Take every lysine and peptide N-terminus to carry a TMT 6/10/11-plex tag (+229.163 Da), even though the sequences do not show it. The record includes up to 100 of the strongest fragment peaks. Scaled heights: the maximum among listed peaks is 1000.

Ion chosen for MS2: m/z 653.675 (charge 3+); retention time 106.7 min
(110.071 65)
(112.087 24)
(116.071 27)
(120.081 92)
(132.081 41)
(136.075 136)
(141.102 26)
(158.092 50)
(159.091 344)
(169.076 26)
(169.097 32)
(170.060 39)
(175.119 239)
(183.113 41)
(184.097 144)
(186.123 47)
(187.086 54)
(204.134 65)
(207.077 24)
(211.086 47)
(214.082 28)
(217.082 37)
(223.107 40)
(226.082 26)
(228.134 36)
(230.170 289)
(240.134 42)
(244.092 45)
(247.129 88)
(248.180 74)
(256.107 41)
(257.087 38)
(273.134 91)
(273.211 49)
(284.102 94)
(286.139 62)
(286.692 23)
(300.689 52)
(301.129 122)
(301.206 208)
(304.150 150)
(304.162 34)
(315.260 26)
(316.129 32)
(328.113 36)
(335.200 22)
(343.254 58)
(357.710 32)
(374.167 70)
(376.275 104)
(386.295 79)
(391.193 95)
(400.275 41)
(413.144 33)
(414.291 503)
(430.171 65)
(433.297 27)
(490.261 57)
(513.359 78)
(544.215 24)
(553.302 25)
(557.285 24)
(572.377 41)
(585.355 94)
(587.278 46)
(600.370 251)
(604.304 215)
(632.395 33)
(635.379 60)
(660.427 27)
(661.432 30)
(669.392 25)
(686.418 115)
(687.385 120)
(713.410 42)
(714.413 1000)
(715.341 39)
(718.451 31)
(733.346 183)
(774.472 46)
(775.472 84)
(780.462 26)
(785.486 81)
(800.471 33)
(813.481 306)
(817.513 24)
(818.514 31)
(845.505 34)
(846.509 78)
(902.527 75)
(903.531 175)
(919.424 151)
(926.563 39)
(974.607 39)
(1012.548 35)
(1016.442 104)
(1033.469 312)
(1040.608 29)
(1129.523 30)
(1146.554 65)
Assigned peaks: 112.087 = imm R-NH3, 158.092 = y1-NH3, 159.091 = imm W, 175.119 = y1, 217.082 = internal SE, 226.082 = internal EN-H2O, 228.134 = internal IN, 230.170 = tag ion, 244.092 = internal EN, 273.134 = internal WN-CO, 273.211 = a1, 301.129 = internal WN, 301.206 = b1, 304.162 = y2, 316.129 = internal WE, 374.167 = y3-NH3, 386.295 = a2, 391.193 = y3, 414.291 = b2, 430.171 = internal NWE, 490.261 = y4, 544.215 = internal NWEN, 572.377 = a3, 587.278 = y5-NH3, 600.370 = b3, 604.304 = y5, 686.418 = a4, 714.413 = b4, 715.341 = y6-H2O, 733.346 = y6, 785.486 = a5, 813.481 = b5, 919.424 = y7, 926.563 = b6, 1016.442 = y8-NH3, 1033.469 = y8, 1040.608 = b7, 1129.523 = y9-NH3, 1146.554 = y9
Interpretation: AIWNVINWENVSER - 99%
Molecular formula: C86[13C]4H136N23[15N]O25; Calculated mass: 1958.0213 Da; Bond coverage: 13 of 13; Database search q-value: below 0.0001; Measured neutral mass: 1958.003 Da; Residues the ladder does not order: none

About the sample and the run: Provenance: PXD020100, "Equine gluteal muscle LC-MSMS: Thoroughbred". Material from Equus caballus was analysed. Sample conditions: strain: Thoroughbred; material: gluteus medius muscle; mixed groups: 5 RER-susceptible and 5 control horses in one TMT11 multiplex. The peptides result from digestion with trypsin. Instrument used: Q Exactive HF.